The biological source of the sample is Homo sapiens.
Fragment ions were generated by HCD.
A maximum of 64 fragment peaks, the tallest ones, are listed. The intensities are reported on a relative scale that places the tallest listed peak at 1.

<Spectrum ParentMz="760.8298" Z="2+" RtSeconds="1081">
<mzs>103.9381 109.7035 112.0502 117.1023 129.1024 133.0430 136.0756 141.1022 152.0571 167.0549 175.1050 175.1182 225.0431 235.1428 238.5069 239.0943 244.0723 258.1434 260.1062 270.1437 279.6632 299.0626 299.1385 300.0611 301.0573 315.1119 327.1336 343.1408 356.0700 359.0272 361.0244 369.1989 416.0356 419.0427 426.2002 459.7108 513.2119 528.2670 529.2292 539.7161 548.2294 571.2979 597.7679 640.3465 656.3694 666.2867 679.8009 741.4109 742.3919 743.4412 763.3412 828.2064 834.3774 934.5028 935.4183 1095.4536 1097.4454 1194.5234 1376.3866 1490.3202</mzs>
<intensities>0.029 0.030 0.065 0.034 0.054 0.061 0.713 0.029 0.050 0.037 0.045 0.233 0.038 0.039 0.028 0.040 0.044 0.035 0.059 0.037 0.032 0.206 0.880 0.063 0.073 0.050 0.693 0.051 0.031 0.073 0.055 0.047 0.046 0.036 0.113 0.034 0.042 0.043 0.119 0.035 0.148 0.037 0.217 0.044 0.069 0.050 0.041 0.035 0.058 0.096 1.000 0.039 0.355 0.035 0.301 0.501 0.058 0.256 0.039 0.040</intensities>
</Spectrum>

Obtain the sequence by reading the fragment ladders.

The precursor at m/z 760.8298 with charge 2+ has a neutral mass of 1519.645 Da.

y ions, from the C-terminus, starting at water plus a proton (19.018):
y1 175.1182: +156.1004 = R
y3 369.1989: +194.0807 = possibly G + H (order not shown)
y4 529.2292: +160.0303 = C(+57.02)
y5 666.2867: +137.0575 = H
y6 763.3412: +97.0545 = P
y7 834.3774: +71.0362 = A
y8 935.4183: +101.0409 = T
y9 1095.4536: +160.0353 = C(+57.02)
y10 1194.5234: +99.0698 = V
Intact peptide (MH+) less the final y ion: 326.13 = tentatively Y + Y

From a start of one proton (1.007), the b ions read from the N-terminal end:
b2 327.1336: +326.1263 = tentatively Y + Y
b3 426.2002: +99.0666 = V

Reading, N- to C-terminus: [gap 326.1263]VC[Carbamidomethyl]TAPHC[Carbamidomethyl][gap 194.0807]R (unresolved stretches are given as masses).

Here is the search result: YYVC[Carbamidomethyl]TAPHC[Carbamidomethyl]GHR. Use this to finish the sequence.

- YY: calculated 326.127, observed 326.1263
- GH: calculated 194.080, observed 194.0807
The whole peptide comes to 1519.645 Da, against 1519.645 measured.

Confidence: 99%
Ion assignments:
175.1182: y1
369.1989: y3
529.2292: y4
666.2867: y5
763.3412: y6
834.3774: y7
935.4183: y8
1095.4536: y9
548.2294: y9²⁺
1194.5234: y10
597.7679: y10²⁺
327.1336: b2
426.2002: b3
539.7161: y9-NH3²⁺
299.1385: a2
260.1062: internal VC[Carbamidomethyl]
270.1437: internal TAP
133.0430: Imm-C(cam)
136.0756: Imm-Y